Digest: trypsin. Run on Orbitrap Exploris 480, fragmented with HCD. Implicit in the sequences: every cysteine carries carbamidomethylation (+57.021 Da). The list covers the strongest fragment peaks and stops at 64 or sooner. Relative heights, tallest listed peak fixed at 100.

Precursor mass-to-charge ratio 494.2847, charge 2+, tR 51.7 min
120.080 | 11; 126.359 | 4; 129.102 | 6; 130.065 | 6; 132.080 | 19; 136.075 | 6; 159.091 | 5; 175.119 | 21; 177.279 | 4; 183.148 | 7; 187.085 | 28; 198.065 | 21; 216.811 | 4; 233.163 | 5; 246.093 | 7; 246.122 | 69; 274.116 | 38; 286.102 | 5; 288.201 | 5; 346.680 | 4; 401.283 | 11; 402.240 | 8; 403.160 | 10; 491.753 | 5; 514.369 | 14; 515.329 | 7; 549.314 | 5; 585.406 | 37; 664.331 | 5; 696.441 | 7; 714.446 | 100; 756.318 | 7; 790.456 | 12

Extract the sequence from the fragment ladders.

The neutral mass calculated from the precursor m/z 494.2847 and charge 2+ is 986.555 Da.

The y ions, taken from the C-terminus, build up from water plus a proton (19.018):
y1 175.119: +156.101 = R
y2 288.201: +113.082 = L/I
y3 401.283: +113.082 = L/I
y4 514.369: +113.086 = L/I
y5 585.406: +71.037 = A
y6 714.446: +129.040 = E
From the final y ion to the full peptide (MH+): 273.12 = a gap, perhaps C(+57.02) + L/I, or S + W

Take a proton (1.007) as the start and read the b series from the N-terminus:
b2 274.116: +273.109 = a gap, perhaps C(+57.02) + L/I, or S + W
b3 403.160: +129.044 = E

These singly charged ions give only part of the sequence: [gap 273.109]EALLLR. I and L are not distinguished.

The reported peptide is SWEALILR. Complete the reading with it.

- SW: calculated 273.111, observed 273.109
Total: 986.555 Da calculated, 986.555 Da from the precursor.

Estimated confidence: 0.99
Peak annotations: y6 714.446 | a2 246.122 | b2 274.116 | y5 585.406 | y1 175.119 | y4 514.369 | y3 401.283 | b3 403.160 | y6-H2O 696.441 | imm. W 159.091 | y2 288.201